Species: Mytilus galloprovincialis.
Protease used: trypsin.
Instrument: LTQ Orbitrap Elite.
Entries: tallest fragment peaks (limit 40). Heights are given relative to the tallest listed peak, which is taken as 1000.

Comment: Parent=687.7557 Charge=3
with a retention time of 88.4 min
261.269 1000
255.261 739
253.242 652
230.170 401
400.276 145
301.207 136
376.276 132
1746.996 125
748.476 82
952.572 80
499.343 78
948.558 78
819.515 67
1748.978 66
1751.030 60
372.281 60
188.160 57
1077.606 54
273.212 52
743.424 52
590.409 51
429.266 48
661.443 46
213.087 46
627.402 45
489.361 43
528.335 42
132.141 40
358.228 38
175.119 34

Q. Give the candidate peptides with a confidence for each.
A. [TMT6plex]-AVVQK[TMT6plex]EEASATIK[TMT6plex]
How sure: confident, 99%

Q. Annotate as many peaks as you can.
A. [(230.170, "tag ion"), (273.212, "a1"), (301.207, "b1"), (372.281, "a2"), (376.276, "y1"), (400.276, "b2"), (489.361, "y2"), (499.343, "b3"), (590.409, "y3"), (627.402, "b4"), (661.443, "y4"), (748.476, "y5"), (819.515, "y6"), (948.558, "y7"), (1077.606, "y8")]

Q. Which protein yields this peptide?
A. Dynein heavy chain, axonemal (MGAL_10B021049, A0A8B6GFB5), residues 2838 to 2850 (other genes whose proteins hold it: 1).